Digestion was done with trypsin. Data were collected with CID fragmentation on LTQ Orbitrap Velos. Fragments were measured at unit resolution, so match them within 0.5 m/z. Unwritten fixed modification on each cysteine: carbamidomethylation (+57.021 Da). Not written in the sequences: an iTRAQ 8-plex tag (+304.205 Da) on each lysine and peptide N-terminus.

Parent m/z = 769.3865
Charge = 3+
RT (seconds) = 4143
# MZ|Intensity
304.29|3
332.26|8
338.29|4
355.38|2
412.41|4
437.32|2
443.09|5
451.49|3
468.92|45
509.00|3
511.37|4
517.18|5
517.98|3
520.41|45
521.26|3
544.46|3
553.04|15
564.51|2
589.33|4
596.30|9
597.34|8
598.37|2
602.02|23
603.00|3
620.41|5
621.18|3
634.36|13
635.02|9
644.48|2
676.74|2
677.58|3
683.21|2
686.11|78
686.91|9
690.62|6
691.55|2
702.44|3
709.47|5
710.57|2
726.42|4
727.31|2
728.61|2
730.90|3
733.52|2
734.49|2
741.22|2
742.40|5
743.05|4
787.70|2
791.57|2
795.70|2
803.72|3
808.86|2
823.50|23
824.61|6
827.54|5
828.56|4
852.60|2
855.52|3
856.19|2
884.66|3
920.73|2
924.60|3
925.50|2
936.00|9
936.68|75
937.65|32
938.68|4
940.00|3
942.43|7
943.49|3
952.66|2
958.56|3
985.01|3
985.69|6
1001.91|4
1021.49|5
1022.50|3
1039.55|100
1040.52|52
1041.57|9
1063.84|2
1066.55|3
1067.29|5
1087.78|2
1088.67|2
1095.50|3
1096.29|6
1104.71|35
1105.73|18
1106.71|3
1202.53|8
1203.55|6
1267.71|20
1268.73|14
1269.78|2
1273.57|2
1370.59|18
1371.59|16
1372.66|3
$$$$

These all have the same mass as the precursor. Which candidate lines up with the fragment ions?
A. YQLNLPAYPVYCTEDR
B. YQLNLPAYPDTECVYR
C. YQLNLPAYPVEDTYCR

B

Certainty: 0.99
What each peak is:
- 338.29: y2
- 437.32: y3
- 468.92: b5 2+
- 520.41: y8 2+
- 553.04: b7 2+
- 596.30: b2
- 602.02: y9 2+
- 634.36: b8 2+
- 686.11: y11 2+
- 709.47: b3
- 710.57: b3 isotope
- 726.42: y5
- 727.31: y5 isotope
- 742.40: y12 2+
- 823.50: b4
- 824.61: b4 isotope
- 827.54: y6
- 855.52: b12 2+
- 936.68: b5
- 937.65: b5 isotope
- 942.43: y7
- 943.49: y7 isotope
- 985.01: b14 2+
- 1021.49: y8-H2O
- 1039.55: y8
- 1040.52: y8 isotope
- 1066.55: b15 2+
- 1104.71: b7
- 1105.73: b7 isotope
- 1202.53: y9
- 1203.55: y9 isotope
- 1267.71: b8
- 1268.73: b8 isotope
- 1273.57: y10
- 1370.59: y11
- 1371.59: y11 isotope